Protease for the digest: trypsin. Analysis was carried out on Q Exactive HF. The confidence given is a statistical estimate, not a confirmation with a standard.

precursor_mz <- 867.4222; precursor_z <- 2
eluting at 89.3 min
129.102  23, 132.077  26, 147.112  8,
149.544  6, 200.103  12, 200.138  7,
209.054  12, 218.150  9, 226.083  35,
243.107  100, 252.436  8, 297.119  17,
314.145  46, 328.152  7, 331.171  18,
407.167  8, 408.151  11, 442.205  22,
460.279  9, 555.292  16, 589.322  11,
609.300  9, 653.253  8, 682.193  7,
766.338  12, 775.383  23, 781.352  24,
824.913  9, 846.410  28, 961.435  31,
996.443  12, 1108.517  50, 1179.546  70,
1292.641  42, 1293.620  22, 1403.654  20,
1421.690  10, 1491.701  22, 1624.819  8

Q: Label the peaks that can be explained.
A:
147.112 → y1 +K
218.150 → y2 +A
460.279 → y4 +EL
589.322 → y5 +E
775.383 → y7 +GE
846.410 → y8 +A
961.435 → y9 +D
1108.517 → y10 +F
1179.546 → y11 +A
1292.641 → y12 +L
243.107 → b2 +NQ
314.145 → b3 +A
442.205 → b4 +Q
555.292 → b5 +L
129.102 → y1-H2O
200.138 → y2-H2O
1403.654 → y13-NH3
226.083 → b2-NH3
297.119 → b3-NH3
609.300 → b6-NH3
200.103 → internal QA

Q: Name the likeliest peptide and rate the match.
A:
1. NQAQLAFDAGEEELAK 0.99

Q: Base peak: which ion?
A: The ion b2 gives the peak at m/z 243.107; it corresponds to the first 2 residues (NQ), charge 1+.

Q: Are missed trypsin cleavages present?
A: None were missed.